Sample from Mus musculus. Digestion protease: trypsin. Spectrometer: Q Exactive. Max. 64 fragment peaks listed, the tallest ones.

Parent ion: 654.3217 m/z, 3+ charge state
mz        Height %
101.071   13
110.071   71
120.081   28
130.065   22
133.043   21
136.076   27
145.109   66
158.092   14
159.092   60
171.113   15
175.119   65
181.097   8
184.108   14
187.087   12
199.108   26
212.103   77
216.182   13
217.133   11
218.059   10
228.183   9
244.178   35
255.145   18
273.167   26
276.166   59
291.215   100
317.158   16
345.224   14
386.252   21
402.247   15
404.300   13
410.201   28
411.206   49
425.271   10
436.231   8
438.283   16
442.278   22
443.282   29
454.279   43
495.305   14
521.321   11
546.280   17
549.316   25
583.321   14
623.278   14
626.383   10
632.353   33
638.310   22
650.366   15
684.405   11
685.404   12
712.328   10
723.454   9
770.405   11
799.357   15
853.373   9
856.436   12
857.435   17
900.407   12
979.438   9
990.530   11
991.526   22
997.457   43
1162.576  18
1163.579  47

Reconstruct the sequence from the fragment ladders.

The uncharged mass of the precursor at m/z 654.3217 (3+) is 1959.943 Da.

In the y series, reading runs from the C-terminus and begins at water plus a proton (19.018):
y1 175.119: +156.101 = R
y2 276.166: +101.047 = T
y ion 712.328: +436.162 = a stretch that the mass alone does not identify
y ion 799.357: +87.029 = S
y ion 900.407: +101.050 = T
y ion 997.457: +97.050 = P
Taking the last y ion from MH+ leaves 963.49 = a stretch that the mass alone does not identify

In the b series, reading runs from the N-terminus and begins at a proton (1.007):
b1 273.167: +272.160 = Q with the terminal +144.10
b2 386.252: +113.085 = L/I
b3 549.316: +163.064 = Y
b4 650.366: +101.050 = T

Between the cleavages of b 650.366 and y 997.457, by the precursor mass: 314.13 = possibly Q + W (order not shown)

These steps get as far as [iTRAQ4plex]-QLYT[314.13]PTS[436.162]TR, leaving the gaps open. Mass does not tell L from I, so L stands for either.

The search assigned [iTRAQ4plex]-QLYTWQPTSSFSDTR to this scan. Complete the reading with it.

WQ accounts for the 314.13 gap (calc. 314.138).
SFSD accounts for the 436.162 gap (calc. 436.159).
Whole peptide: calculated 1959.945 Da, measured 1959.943.

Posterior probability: 99%
Ion assignments: 101.071 -> immonium Q, 120.081 -> immonium F, 136.076 -> immonium Y, 145.109 -> whole tag, 158.092 -> y1-NH3, 159.092 -> immonium W, 175.119 -> y1, 273.167 -> b1, 276.166 -> y2, 386.252 -> b2, 521.321 -> a3, 549.316 -> b3, 632.353 -> b4-H2O, 650.366 -> b4, 712.328 -> y6, 799.357 -> y7, 900.407 -> y8, 979.438 -> y9-H2O, 997.457 -> y9